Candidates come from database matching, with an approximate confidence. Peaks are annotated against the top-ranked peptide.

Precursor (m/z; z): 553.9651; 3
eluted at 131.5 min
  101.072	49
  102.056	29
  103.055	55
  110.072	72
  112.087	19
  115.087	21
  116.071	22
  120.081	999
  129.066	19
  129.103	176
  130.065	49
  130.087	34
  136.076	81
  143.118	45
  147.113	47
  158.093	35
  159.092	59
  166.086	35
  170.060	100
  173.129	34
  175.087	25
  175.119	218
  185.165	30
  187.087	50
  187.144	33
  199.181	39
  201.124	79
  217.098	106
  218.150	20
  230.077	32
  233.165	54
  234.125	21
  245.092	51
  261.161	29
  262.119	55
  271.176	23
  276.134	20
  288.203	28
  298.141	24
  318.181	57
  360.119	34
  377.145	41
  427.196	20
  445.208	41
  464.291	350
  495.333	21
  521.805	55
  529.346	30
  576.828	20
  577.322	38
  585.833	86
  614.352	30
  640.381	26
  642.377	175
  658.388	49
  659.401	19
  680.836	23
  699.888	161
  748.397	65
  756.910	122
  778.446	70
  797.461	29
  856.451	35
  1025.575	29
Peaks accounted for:
* 101.072 = Imm-Q
* 102.056 = Imm-E
* 112.087 = Imm-R-NH3
* 120.081 = Imm-F
* 158.093 = y1-NH3
* 175.119 = y1
* 230.077 = ND internal
* 234.125 = a2
* 245.092 = b2-NH3
* 262.119 = b2
* 271.176 = y2-NH3
* 288.203 = y2
* 360.119 = b3-NH3
* 377.145 = b3
* 464.291 = y7++
* 521.805 = y8++
* 529.346 = y4
* 576.828 = y9-H2O++
* 577.322 = y9-NH3++
* 585.833 = y9++
* 640.381 = y5-H2O
* 642.377 = y10++
* 658.388 = y5
* 699.888 = y11++
* 748.397 = y12-NH3++
* 756.910 = y12++
* 797.461 = y6-NH3
* 1025.575 = y8-NH3
Suggested sequence: FNDLQDLREQILR (near certain, 99%)
Modifications: none | Formula: C72H118N22O23 | Error: -0.3 ppm | Intensity explained: 63% | Residues the ladder does not order: L7-R8, Q10-I11

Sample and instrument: Sample: Homo sapiens. Sample details: material: peripheral blood mononuclear cells; treatment: inflammatory stimulation plus dexamethasone; extract: cytoplasmic proteins. Fragmentation type: HCD.